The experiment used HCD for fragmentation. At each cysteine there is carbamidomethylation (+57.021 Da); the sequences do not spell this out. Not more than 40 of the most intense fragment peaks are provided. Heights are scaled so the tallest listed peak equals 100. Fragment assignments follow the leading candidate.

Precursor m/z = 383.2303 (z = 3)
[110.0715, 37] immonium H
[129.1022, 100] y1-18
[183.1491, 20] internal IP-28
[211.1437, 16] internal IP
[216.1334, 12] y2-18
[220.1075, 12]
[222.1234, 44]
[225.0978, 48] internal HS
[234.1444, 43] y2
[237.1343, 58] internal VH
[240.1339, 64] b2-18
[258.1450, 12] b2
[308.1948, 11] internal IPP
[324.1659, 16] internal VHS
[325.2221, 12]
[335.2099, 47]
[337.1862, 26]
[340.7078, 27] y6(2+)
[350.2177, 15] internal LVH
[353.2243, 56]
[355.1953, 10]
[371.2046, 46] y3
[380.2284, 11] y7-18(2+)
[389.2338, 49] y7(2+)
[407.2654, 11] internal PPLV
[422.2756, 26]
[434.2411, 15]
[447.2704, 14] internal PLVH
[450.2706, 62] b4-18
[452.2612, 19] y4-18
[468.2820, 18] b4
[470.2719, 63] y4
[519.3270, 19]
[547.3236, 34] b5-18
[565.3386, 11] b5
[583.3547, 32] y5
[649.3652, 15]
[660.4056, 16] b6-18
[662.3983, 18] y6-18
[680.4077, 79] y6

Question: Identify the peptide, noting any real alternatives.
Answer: Q[+0.9840]KIPPLVHSK (confidence 99%)

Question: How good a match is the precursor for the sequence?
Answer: The calculated m/z is 383.2326, so the error is -6.1 ppm.

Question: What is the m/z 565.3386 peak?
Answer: The peak at m/z 565.3386 is assigned to b5, which represents the first 5 residues (QKIPP), charge 1+.

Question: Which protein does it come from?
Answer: Cep170-like protein (CEP170P1, Q96L14), residues 75 to 84.

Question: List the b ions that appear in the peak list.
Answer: b2, b4 and b5.